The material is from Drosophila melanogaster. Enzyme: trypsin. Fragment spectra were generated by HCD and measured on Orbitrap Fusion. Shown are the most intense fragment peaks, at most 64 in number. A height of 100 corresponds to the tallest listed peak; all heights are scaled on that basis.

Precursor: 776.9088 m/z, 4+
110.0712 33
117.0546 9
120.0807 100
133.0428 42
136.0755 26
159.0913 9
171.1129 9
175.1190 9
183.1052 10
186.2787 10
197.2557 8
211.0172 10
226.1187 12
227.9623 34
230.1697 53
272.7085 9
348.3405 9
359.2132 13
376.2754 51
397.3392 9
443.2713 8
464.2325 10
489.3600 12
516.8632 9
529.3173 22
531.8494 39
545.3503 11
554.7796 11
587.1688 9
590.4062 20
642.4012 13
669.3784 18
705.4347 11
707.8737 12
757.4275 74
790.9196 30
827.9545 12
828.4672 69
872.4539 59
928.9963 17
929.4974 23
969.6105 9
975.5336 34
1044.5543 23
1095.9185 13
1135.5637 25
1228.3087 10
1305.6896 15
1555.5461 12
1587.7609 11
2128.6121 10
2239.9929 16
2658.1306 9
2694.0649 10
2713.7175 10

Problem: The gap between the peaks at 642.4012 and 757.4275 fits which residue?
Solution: For a gap of 115.0263, the match is aspartate (D), with residue mass 115.0269.

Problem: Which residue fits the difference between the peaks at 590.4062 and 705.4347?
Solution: A residue mass of 115.0269, that of aspartate (D), matches the observed gap of 115.0285.

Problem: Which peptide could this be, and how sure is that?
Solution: (+229.16)-EGLLDAFC(+57.02)LLYNEC(+57.02)DK(+229.16)DTLK(+229.16) (secure)

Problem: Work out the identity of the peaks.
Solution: F immonium 120.0807 | b5 757.4275 | b6 828.4672 | y10(2+) 872.4539 | whole tag 230.1697 | y1 376.2754 | C(cam) immonium 133.0428 | y5(2+) 531.8494 | b7 975.5336 | y9(2+) 790.9196 | Y immonium 136.0755 | b8 1135.5637 | y11(2+) 13C 929.4974 | b3 529.3173 | y3 590.4062 | y7(2+) 669.3784 | y11(2+) 928.9963 | b1 359.2132 | b4 642.4012 | y2 489.3600 | y4 705.4347 | internal GL 171.1129

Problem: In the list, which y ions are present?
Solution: y1, y2, y3, y4, y5, y7, y9, y10 and y11.